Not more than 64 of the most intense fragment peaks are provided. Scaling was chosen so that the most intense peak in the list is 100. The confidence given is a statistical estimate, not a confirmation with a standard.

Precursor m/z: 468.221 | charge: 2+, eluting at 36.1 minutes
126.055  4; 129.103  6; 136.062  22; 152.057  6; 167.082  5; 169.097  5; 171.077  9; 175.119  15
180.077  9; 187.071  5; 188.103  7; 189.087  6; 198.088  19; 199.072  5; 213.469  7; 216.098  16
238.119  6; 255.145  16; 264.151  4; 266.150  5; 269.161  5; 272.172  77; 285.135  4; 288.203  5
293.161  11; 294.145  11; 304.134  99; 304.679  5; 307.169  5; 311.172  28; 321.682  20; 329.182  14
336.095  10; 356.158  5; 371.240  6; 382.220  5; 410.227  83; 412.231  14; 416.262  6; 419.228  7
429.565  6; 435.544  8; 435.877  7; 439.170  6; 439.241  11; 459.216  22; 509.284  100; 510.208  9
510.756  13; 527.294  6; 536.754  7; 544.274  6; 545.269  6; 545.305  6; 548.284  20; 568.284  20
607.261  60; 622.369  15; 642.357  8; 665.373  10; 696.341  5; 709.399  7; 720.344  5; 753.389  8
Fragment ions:
* 175.12 = y1 +R
* 272.17 = y2 +P
* 439.17 = y3 +S[Phospho]
* 510.21 = y4 +A
* 607.26 = y5 +P
* 304.13 = y5++
* 720.34 = y6 +L
* 216.10 = b2 +QS
* 329.18 = b3 +L
* 255.15 = y2-NH3
* 412.23 = y4-H3PO4
* 509.28 = y5-H3PO4
* 622.37 = y6-H3PO4
* 709.40 = y7-H3PO4
* 198.09 = b2-H2O
* 199.07 = b2-NH3
* 311.17 = b3-H2O
* 188.10 = a2
* 419.23 = precursor-H3PO4++
* 459.22 = precursor-H2O++
* 169.10 = PA internal
* 336.10 = PAS[Phospho] internal
ID: QSLPAS[Phospho]PR - 99%
Elemental formula: C36H63N12O15P | Source protein: MAP7 domain-containing protein 1 (MAP7D1, Q3KQU3) | Location: 441-448 | Species: Homo sapiens | Observed mass: 934.427 Da

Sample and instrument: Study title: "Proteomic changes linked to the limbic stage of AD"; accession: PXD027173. The specimen is from Homo sapiens. Sample conditions: material: brain tissue, entorhinal cortex; clinical group: Alzheimer's disease (Braak stage III-IV); extract: Fe(III)-IMAC phosphopeptide enrichment. The digesting enzyme was trypsin. Instrument = Q Exactive HF; fragmentation = HCD.